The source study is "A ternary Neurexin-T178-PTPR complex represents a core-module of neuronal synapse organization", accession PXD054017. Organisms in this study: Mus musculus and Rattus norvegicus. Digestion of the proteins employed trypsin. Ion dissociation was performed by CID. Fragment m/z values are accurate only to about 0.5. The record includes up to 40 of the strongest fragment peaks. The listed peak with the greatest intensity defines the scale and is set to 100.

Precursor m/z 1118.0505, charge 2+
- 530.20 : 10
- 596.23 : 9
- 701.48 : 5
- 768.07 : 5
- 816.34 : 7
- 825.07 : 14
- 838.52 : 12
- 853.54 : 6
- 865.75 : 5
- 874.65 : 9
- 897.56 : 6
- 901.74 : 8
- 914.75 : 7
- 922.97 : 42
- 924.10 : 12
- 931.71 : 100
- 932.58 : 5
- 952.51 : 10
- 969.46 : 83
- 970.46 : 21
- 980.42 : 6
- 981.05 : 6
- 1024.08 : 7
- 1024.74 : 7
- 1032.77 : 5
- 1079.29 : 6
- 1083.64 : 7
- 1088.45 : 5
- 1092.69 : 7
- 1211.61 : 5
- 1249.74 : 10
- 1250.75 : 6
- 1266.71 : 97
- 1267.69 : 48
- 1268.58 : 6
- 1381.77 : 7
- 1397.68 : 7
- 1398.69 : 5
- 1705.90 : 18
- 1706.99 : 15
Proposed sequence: GNSDRPLNDNQWHNVVITR
Certainty: confident, 99%
Modifications: none
Formula: C94H147N33O31
Monoisotopic mass: 2234.0941 Da
Backbone bonds with an ion: 11 of 18
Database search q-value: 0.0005
What each peak is: y15^2 931.71; y10 1266.71; b9 969.46; y10 iso1 1267.69; b9 iso1 970.46; y14 1705.90; y14 iso1 1706.99; b14^2 825.07; y7 838.52; y10-NH3 1249.74; b5 530.20; b9-NH3 952.51; b15^2 874.65; b10 1083.64; y8 1024.74; y11 1381.77; b12 1397.68; y14^2 853.54; y10-NH3 iso1 1250.75; b11 1211.61; b13^2 768.07; y17^2 1032.77; b12 iso1 1398.69; y6 701.48